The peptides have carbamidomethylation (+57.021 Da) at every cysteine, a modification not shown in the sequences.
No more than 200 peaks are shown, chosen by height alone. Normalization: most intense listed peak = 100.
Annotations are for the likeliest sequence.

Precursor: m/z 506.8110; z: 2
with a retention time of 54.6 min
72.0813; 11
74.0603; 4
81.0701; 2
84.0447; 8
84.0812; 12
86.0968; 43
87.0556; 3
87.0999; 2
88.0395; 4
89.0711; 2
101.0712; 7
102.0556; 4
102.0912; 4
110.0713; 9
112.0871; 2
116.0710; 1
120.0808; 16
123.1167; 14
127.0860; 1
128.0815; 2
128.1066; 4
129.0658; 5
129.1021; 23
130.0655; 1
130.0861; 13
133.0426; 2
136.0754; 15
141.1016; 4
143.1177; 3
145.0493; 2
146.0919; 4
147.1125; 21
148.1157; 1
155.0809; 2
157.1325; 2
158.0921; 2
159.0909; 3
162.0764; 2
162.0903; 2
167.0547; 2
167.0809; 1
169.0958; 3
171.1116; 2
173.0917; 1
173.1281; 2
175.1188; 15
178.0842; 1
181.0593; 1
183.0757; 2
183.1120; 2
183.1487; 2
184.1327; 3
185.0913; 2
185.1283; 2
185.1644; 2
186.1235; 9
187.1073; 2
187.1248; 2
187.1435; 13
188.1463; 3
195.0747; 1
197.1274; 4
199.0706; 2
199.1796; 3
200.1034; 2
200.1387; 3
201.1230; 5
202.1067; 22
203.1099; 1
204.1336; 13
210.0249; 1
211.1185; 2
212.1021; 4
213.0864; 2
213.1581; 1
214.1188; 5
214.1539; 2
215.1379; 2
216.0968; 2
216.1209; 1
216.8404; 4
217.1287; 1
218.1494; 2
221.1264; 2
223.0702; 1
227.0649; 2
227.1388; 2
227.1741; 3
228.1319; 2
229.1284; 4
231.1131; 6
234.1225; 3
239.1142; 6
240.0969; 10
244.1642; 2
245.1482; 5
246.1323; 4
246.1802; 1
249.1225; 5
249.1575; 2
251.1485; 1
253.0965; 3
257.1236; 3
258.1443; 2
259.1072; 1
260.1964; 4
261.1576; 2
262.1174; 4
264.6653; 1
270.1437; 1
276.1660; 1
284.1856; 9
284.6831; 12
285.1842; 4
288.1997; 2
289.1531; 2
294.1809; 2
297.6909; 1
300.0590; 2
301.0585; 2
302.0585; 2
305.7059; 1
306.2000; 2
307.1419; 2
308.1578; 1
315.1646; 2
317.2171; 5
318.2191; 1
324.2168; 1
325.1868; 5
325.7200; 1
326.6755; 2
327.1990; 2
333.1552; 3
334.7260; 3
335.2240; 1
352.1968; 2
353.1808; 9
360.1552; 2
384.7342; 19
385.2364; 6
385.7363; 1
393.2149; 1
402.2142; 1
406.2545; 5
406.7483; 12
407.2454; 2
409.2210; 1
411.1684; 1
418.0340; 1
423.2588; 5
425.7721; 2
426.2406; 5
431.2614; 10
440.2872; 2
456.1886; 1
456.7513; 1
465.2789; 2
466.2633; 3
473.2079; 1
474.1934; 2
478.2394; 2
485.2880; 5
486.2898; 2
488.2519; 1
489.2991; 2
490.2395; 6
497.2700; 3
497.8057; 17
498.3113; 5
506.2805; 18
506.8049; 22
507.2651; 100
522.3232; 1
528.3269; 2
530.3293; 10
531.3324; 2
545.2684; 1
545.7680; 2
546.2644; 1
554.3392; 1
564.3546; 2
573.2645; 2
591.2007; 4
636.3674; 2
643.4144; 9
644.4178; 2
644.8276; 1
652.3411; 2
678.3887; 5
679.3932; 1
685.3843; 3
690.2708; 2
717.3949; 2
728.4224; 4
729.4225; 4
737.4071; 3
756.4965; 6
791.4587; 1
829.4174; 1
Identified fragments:
* 147.1125 = y1+
* 204.1336 = y2+
* 317.2171 = y3+
* 431.2614 = y4+
* 530.3293 = y5+
* 643.4144 = y6+
* 756.4965 = y7+
* 257.1236 = b2+
* 129.1021 = y1-H2O+
* 130.0861 = y1-NH3+
* 186.1235 = y2-H2O+
* 187.1073 = y2-NH3+
* 239.1142 = b2-H2O+
* 240.0969 = b2-NH3+
* 352.1968 = b3-H2O+
* 353.1808 = b3-NH3+
* 465.2789 = b4-H2O+
* 466.2633 = b4-NH3+
* 564.3546 = b5-H2O+
* 678.3887 = b6-H2O+
* 101.0712 = a1+
* 229.1284 = a2+
* 497.8057 = precursor-H2O++
* 440.2872 = internal ILVN
* 72.0813 = V immonium
* 84.0447 = Q-NH3 immonium
* 84.0812 = K-NH3 immonium
* 86.0968 = L/I immonium
* 87.0556 = N immonium
* 87.0999 = L/I immonium M+1
* 148.1157 = y1+ M+1
* 187.1248 = y2-H2O+ M+1
* 318.2191 = y3+ M+1
* 498.3113 = precursor-H2O++ M+1
* 531.3324 = y5+ M+1
* 644.4178 = y6+ M+1
* 679.3932 = b6-H2O+ M+1
Putative peptide: QQILVNIGK
Reliability: 99%
Chemical formula: C45H81N13O13; Precursor error: -0.2 ppm; Matched intensity: 31%; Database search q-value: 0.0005; Organism: Mus musculus; Observed mass: 1011.607 Da

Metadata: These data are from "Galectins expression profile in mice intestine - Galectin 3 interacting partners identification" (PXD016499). Organism(s): Mus musculus. Experimental condition: strain: C57BL/6; material: jejunum enterocytes. Proteolysis was carried out with trypsin. Acquired with HCD fragmentation.